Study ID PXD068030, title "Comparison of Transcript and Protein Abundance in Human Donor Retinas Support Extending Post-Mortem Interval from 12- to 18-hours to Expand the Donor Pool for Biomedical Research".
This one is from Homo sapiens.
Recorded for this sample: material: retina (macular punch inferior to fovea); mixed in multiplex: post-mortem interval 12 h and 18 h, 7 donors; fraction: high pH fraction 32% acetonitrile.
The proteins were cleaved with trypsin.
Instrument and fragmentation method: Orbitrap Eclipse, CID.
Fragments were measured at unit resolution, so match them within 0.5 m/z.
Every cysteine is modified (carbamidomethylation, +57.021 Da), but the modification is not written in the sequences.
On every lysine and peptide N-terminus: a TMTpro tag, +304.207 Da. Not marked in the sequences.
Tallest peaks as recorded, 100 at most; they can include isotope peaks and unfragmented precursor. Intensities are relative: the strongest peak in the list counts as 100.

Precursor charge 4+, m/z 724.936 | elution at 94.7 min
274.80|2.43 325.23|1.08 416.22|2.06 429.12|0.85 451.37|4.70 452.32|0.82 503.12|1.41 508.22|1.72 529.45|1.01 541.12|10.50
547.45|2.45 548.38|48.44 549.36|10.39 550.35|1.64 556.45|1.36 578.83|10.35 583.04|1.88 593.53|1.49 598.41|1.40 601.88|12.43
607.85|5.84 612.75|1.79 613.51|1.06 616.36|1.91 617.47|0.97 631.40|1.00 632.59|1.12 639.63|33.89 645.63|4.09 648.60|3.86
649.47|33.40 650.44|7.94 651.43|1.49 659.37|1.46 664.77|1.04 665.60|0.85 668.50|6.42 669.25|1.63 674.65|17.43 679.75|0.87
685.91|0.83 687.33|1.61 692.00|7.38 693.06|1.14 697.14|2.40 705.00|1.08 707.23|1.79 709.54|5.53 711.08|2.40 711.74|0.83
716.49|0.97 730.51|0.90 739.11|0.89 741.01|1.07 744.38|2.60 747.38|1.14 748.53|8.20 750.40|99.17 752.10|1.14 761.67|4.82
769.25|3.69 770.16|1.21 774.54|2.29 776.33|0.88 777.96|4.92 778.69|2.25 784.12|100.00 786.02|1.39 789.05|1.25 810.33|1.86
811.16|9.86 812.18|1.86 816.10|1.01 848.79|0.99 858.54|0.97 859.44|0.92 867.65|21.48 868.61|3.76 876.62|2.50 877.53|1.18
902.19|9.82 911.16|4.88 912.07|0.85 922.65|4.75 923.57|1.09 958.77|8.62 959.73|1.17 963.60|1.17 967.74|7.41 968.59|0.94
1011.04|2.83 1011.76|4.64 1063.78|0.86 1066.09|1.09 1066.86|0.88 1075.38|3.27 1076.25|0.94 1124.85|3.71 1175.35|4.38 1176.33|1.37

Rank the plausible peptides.
AKNEILDEVISLSQVTPK (99%)

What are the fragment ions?
y1 451.37
y2 548.38
y2++ 274.80
y3 649.47
y4 748.53
y5 876.62
b3 922.65
b7++ 697.14
b8++ 761.67
b9++ 811.16
b11++ 911.16
b12++ 967.74
b13++ 1011.04
b14++ 1075.38
b15++ 1124.85
b16++ 1175.35
b11-H2O++ 902.19
b12-H2O++ 958.77
y1 M+1 452.32
y2 M+1 549.36
y3 M+1 650.44
y5 M+1 877.53
b3 M+1 923.57